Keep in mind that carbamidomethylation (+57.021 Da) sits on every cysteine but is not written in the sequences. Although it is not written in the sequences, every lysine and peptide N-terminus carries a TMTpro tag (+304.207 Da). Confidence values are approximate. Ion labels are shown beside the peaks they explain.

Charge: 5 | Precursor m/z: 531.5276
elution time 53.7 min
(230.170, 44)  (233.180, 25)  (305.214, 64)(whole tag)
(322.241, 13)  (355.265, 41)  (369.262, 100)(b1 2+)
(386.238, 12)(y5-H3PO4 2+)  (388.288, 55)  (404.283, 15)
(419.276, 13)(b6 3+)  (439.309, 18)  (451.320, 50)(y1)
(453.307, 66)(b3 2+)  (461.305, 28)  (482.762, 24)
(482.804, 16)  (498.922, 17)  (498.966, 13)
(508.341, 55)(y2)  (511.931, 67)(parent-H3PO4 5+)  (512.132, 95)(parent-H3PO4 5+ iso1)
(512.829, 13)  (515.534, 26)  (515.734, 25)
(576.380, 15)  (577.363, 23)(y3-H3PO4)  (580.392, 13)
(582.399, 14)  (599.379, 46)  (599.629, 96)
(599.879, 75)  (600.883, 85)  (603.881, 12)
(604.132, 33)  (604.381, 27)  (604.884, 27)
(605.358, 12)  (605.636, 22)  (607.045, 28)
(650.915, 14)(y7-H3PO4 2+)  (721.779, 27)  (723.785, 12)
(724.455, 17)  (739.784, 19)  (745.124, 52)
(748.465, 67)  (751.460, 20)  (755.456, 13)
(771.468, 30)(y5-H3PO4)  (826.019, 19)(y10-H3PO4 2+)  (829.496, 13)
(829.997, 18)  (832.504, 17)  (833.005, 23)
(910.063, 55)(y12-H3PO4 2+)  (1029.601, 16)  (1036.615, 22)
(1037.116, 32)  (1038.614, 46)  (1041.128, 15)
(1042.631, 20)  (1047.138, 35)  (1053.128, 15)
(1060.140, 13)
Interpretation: KPAPPRPKPPS[Phospho]GK (0.99)
Formula: C94[13C]28H206N23[15N]8O30P | Calculated monoisotopic mass: 2652.5987 Da | Precursor error: +1.1 ppm | Cleavages seen: 5 of 12 | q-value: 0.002 | Organism: Homo sapiens

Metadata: Sample source (organism): Homo sapiens. The sample: material: cortical organoids. The protease here was trypsin. Instrument: Orbitrap Fusion Lumos, HCD.